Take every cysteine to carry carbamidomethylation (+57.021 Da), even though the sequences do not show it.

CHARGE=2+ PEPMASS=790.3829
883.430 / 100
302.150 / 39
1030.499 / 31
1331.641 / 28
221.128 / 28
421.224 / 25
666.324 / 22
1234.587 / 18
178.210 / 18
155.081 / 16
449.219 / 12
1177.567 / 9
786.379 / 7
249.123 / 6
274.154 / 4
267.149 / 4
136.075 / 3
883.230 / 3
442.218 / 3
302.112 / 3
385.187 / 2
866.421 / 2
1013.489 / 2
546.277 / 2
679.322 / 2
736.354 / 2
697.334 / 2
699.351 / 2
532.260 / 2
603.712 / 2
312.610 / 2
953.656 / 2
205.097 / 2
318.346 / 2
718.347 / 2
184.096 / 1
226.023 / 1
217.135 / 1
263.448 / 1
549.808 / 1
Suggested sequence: TFPGFFPSTFREF (0.99)
Modifications: none; Theoretical neutral mass: 1578.7507 Da; Bond coverage: 7 of 12; Observed mass: 1578.751 Da; Termini: one end was not made by the enzyme; Stretches of unproven order: T1-F2, T9-F13
Peak annotations: y7 at 883.430; int. FPG at 302.150; y8 at 1030.499; y11 at 1331.641; a2 at 221.128; y11^2 at 666.324; y10 at 1234.587; int. PG at 155.081; int. FPGF at 449.219; y9 at 1177.567; y6 at 786.379; b2 at 249.123; y7^2 at 442.218; b4-H2O at 385.187; b6-H2O at 679.322; b6 at 697.334; y5 at 699.351; b5-H2O at 532.260; int. GF at 205.097; int. PSTFRE at 718.347

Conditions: The material is from Macaca mulatta. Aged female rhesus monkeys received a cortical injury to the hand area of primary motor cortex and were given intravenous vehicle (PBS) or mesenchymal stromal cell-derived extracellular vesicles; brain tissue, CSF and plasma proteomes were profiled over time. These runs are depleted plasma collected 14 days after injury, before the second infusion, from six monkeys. High Select depletion of abundant plasma proteins, detergent-cocktail extraction, precipitation and on-pellet trypsin digestion (SEPOD); nano-LC on 65 cm CSH C18 column, 180 min gradient, Orbitrap Fusion Lumos DDA, 240k MS1, HCD MS2 in Orbitrap. Recorded for this sample: material: depleted plasma; health: cortical injury of primary motor cortex; time: 14 days after injury (before second infusion). Digestion: trypsin. Peptides were fragmented with HCD and the spectra were recorded on Orbitrap Fusion Lumos.